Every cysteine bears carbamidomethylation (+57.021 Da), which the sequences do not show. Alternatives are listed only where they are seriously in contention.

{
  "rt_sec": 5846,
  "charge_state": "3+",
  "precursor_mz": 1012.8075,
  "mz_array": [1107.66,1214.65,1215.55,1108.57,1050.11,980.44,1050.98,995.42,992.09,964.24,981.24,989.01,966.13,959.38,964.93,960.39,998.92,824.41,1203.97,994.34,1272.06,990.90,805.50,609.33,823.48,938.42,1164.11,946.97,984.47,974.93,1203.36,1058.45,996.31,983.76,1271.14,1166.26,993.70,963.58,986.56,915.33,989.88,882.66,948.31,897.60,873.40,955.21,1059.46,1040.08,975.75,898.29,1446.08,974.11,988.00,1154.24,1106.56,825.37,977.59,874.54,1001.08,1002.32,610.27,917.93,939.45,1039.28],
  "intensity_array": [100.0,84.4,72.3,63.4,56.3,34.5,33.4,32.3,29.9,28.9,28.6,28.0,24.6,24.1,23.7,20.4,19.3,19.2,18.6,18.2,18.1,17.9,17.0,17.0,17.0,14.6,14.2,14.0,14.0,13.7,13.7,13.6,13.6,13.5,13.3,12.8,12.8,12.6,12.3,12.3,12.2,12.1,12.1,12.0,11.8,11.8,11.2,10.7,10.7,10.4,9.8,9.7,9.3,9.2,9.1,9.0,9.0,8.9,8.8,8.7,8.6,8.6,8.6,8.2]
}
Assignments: b6 at 609.33, b6+i at 610.27, b8-H2O at 805.50, b8 at 823.48, y15^2 at 882.66, b17-H3PO4^2 at 897.60, b9 at 938.42, b9+i at 939.45, y8 at 959.38, y16^2 at 966.13, p-H3PO4^3 at 980.44, y18^2 at 1050.11, y9 or y19-H3PO4^2 at 1058.45, b11 at 1106.56, y19^2 at 1107.66, y20^2 at 1164.11, b22^2 at 1203.36, y21^2 at 1214.65, y22^2 at 1271.14
Best hit: ADLPVITIDPAS(ph)PQS(ph)PESVDLVNEELK
Probability correct: 0.85
PTMs: phosphorylation on S12 and phosphorylation on S15; Elemental formula: C126H208N30O52P2; Theoretical neutral mass: 3035.4029 Da; Mass error: -0.7 ppm; Intensity explained: 38%; Organism: Mus musculus; Measured neutral mass: 3035.401 Da; Order not shown by the fragments: A1-V5, P10-A11, P13-V19, D20-V22, N23-K27

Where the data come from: The analysed material came from Mus musculus. Global hippocampal phosphoproteome profiling of the 5XFAD familial Alzheimer's disease mouse model versus wild-type mice across three ages (three, six and nine months) with equal numbers of males and females. These runs belong to the nine-month time point. Recorded for this sample: material: hippocampus; time: 9 months of age; extract: TiO2-enriched phosphopeptides. The peptides result from digestion with trypsin. Run on LTQ Orbitrap Elite, fragmented with CID. Low-resolution MS/MS; allow 0.5 m/z on fragment masses.